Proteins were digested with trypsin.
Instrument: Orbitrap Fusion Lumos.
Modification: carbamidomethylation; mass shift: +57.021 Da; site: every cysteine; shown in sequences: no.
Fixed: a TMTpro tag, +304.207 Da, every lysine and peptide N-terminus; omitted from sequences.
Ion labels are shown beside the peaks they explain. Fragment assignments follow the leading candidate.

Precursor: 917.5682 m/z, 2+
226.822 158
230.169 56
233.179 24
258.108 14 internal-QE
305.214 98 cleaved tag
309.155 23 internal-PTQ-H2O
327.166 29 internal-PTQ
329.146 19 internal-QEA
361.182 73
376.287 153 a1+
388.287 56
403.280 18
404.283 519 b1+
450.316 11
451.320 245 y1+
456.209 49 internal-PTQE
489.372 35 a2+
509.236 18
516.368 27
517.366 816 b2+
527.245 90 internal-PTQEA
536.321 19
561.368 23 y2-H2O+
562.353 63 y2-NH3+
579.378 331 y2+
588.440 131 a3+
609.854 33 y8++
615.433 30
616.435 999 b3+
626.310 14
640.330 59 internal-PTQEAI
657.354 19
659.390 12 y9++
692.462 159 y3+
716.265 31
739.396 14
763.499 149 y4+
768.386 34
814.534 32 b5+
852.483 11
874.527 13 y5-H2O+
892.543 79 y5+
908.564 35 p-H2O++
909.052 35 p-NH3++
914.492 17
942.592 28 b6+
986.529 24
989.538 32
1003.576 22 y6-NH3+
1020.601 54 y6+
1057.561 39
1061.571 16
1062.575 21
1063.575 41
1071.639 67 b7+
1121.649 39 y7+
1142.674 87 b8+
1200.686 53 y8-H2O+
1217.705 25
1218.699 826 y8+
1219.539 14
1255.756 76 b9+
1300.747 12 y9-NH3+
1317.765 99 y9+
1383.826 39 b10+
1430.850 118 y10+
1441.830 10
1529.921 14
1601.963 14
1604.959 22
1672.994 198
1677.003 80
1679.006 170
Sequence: VLVPTQEAIQK (high, 99%)
Mods: only the fixed ones; Monoisotopic mass: 1833.1221 Da; Precursor mass error: -0.1 ppm; Matched intensity: 81%; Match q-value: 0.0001; Residues whose order the peaks leave open: none